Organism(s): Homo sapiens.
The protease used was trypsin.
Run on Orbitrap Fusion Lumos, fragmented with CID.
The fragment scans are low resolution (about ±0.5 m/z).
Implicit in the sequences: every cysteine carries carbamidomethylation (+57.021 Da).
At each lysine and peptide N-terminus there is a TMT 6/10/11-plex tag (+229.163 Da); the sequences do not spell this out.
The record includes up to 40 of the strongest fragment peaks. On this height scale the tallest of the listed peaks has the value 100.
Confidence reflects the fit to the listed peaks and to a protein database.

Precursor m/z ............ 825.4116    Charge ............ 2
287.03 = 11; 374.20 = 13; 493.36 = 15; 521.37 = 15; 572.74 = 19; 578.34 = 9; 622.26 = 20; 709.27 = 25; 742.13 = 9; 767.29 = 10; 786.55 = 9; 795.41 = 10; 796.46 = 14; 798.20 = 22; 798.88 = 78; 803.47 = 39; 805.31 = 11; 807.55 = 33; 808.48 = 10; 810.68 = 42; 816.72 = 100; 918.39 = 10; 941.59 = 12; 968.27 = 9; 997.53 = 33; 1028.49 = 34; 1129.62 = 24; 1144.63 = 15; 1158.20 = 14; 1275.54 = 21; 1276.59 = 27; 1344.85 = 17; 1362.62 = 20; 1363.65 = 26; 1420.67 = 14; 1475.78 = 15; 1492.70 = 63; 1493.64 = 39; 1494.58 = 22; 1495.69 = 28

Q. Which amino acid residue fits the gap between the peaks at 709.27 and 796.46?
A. A difference of 87.19 is observed; it matches serine (S), residue mass 87.03.

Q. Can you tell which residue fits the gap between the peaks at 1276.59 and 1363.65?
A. Difference 87.06, in line with serine (S) (residue mass 87.03).

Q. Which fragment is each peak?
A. 767.29 [y6], 941.59 [y8], 1028.49 [y9], 1129.62 [y10], 1276.59 [y11], 1363.65 [y12], 287.03 [b1], 374.20 [b2], 521.37 [b3], 622.26 [b4], 709.27 [b5], 796.46 [b6], 997.53 [b8], 1144.63 [b9], 1275.54 [b10], 1362.62 [b11], 1475.78 [b12], 493.36 [a3], 816.72 [precursor-H2O 2+]

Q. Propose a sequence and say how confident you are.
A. GSFTSSSNFMSIR
How sure: 99%
Not ruled out: none

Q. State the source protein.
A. Scavenger receptor cysteine-rich domain-containing protein DMBT1 (DMBT1, Q9UGM3), residues 2086 to 2098.